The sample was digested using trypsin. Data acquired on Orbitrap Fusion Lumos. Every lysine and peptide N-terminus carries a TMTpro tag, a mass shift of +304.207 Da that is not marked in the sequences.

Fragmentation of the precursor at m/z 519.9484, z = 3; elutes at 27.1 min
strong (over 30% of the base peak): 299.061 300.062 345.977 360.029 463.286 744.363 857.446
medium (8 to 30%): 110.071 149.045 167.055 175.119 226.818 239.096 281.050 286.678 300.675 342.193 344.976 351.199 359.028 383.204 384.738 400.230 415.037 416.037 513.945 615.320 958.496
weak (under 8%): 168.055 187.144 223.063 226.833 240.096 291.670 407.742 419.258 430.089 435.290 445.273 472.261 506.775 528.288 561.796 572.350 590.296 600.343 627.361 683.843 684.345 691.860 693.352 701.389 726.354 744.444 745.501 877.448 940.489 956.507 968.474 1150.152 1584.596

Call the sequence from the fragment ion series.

The precursor sits at m/z 519.9484 with charge 3+, so the neutral mass is 1556.823 Da.

y series, C-terminal end first, starting from the mass of water plus a proton (19.018):
y1 175.119: +156.101 = R
y3 400.230: +225.111 = a gap that fits P + Q (order open)
y4 528.288: +128.058 = Q
y5 615.320: +87.032 = S
y6 744.363: +129.043 = E
y7 857.446: +113.083 = L/I
y8 958.496: +101.050 = T
The last y ion falls 599.33 short of MH+, which corresponds to a gap, left open

b series from the N-terminal end, starting value H+ (1.007):
b2 463.286: +462.279 = a gap that fits A + S, or G + T, after taking off the terminal +304.21 (order open)
b3 600.343: +137.057 = H
b4 701.389: +101.046 = T

Partial sequence: {462.279}HTLESQ{225.111}R. Leu and Ile weigh the same, so both are written L.

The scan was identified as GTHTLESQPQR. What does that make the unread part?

462.279: (+304.21)-GT, 462.276 by calculation
225.111: PQ, 225.111 by calculation
Peptide mass: 1556.823 Da (calculated).

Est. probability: 0.99
Explained peaks:
imm. H 110.071
y1 175.119
b3-H2O^2 291.670
b3^2 300.675
b4-H2O^2 342.193
b4^2 351.199
y3-NH3 383.204
y3 400.230
b5^2 407.742
a2 435.290
b2-H2O 445.273
b2 463.286
b6^2 472.261
b7-H2O^2 506.775
precursor-H2O^3 513.945
y4 528.288
a3 572.350
y10-NH3^2 590.296
b3 600.343
y5 615.320
b10-NH3^2 683.843
b10-NH3^2+i 684.345
b4 701.389
y6-H2O 726.354
y6 744.363
y7 857.446
y8-H2O 940.489
y8 958.496